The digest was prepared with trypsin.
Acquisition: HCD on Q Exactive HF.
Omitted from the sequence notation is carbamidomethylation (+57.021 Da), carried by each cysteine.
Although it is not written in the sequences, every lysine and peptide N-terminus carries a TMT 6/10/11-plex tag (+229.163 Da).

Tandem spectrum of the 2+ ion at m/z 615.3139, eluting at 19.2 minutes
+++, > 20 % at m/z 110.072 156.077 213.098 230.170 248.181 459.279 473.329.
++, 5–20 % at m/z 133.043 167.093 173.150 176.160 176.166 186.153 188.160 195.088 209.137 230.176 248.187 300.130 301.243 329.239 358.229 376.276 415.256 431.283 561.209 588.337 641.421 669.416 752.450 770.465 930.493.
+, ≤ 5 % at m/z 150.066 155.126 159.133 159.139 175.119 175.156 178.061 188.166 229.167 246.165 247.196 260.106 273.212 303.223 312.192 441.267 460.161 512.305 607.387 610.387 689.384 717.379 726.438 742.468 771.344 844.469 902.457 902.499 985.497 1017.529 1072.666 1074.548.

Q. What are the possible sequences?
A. QTPLTCSGH
Estimated probability: 0.99

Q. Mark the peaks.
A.
y(1)	156.077
y(2)	213.098
y(3)	300.130
y(4)	460.161
y(5)	561.209
y(7)	771.344
b(1)	358.229
b(2)	459.279
b(4)	669.416
b(5)	770.465
b(6)	930.493
b(7)	1017.529
b(8)	1074.548
y(2)-H2O	195.088
b(2)-H2O	441.267
b(5)-H2O	752.450
a(2)	431.283
a(4)	641.421
a(5)	742.468
a(6)	902.499
int(TPL)	312.192
imm H	110.072
imm C(cam)	133.043
tag ion	230.170

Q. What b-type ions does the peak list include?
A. b1, b2, b4, b5, b6, b7 and b8.

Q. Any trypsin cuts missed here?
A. No, none.